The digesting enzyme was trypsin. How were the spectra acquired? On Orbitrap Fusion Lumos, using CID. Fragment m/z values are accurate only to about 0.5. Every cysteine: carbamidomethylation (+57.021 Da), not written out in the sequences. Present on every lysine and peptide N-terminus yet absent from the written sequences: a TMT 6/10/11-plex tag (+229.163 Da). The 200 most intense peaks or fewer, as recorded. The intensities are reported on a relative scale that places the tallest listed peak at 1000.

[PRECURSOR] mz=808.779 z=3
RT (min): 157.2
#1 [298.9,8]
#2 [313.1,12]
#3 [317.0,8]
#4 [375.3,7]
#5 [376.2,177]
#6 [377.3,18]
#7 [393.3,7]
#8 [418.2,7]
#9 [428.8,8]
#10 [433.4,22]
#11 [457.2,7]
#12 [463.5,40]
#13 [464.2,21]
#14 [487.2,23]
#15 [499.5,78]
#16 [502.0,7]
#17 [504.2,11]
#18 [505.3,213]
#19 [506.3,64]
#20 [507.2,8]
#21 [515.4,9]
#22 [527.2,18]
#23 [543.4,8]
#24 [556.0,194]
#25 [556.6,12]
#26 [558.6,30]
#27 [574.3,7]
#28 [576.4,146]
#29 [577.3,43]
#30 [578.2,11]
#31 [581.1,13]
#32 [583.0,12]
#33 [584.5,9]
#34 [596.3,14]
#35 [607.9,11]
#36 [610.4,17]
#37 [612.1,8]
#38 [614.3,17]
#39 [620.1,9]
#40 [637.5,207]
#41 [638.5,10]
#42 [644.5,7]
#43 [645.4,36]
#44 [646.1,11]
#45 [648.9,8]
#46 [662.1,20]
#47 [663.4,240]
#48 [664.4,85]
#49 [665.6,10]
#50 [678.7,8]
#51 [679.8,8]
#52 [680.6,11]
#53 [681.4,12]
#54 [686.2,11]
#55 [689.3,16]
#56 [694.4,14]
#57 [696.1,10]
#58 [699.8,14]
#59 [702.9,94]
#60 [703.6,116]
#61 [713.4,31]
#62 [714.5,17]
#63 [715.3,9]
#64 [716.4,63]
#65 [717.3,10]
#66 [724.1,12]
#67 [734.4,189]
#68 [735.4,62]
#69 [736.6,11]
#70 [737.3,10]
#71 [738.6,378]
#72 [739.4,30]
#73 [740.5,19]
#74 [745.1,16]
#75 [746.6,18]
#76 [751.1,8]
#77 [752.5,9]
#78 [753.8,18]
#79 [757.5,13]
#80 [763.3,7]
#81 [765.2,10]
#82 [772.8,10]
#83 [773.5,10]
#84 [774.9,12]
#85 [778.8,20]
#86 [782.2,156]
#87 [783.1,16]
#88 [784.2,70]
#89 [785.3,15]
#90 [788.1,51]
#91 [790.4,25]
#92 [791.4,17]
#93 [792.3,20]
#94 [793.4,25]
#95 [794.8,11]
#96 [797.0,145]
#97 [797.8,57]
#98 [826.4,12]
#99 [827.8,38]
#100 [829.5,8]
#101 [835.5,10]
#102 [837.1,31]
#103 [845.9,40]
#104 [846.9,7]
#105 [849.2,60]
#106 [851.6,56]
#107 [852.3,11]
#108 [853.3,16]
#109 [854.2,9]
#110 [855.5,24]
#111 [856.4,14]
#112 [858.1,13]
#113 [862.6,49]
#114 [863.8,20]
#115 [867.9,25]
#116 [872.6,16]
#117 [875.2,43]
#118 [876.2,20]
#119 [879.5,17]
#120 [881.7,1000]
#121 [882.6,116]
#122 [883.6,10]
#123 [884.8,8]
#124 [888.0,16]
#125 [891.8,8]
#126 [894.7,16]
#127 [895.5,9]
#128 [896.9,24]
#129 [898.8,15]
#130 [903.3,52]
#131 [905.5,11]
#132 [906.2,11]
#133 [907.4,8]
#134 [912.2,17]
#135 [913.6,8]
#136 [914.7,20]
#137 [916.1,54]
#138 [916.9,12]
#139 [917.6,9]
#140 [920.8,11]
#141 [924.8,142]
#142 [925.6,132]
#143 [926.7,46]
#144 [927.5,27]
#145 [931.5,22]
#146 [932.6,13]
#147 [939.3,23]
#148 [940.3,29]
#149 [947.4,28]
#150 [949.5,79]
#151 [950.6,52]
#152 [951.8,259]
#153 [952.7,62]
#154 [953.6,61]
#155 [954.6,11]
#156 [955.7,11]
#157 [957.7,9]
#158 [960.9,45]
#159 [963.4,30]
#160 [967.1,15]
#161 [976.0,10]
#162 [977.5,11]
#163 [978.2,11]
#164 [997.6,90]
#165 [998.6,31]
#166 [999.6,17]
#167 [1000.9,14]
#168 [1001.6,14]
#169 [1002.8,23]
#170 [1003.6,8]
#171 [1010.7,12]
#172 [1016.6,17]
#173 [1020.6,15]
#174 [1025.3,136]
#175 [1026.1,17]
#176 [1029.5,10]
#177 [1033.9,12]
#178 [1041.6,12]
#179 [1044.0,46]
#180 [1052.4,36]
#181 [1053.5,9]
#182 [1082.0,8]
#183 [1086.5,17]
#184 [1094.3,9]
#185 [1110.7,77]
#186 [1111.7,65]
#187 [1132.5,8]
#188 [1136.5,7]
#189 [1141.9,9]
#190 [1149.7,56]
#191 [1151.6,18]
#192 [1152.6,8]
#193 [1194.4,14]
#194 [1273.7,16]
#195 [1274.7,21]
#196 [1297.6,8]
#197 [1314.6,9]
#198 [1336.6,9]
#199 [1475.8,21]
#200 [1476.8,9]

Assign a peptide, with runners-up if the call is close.
SPISVAAAAIYMASQASAEK
Estimated probability: 0.99

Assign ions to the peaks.
* 376.2 = y1
* 377.3 = y1 isotope
* 505.3 = y2
* 506.3 = y2 isotope
* 556.0 = b10++
* 576.4 = y3 or y9++
* 637.5 = b11++
* 645.4 = y4-H2O
* 663.4 = y4
* 664.4 = y4 isotope
* 702.9 = b12++
* 713.4 = b5
* 714.5 = b5 isotope
* 716.4 = y5-H2O
* 717.3 = y5-H2O isotope
* 734.4 = y5
* 735.4 = y5 isotope
* 738.6 = b13++
* 782.2 = b14++
* 845.9 = b15++
* 855.5 = b7
* 856.4 = b7 isotope
* 862.6 = y6
* 881.7 = b16++
* 924.8 = b17++
* 931.5 = y7-H2O
* 932.6 = y7-H2O isotope
* 951.8 = b18-H2O++
* 997.6 = b9
* 998.6 = b9 isotope
* 1025.3 = b19++
* 1110.7 = b10
* 1111.7 = b10 isotope
* 1475.8 = b13
* 1476.8 = b13 isotope

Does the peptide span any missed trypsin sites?
No missed sites.

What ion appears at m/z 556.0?
What appears at m/z 556.0 is b10++, namely the first 10 residues (SPISVAAAAI), charge 2+.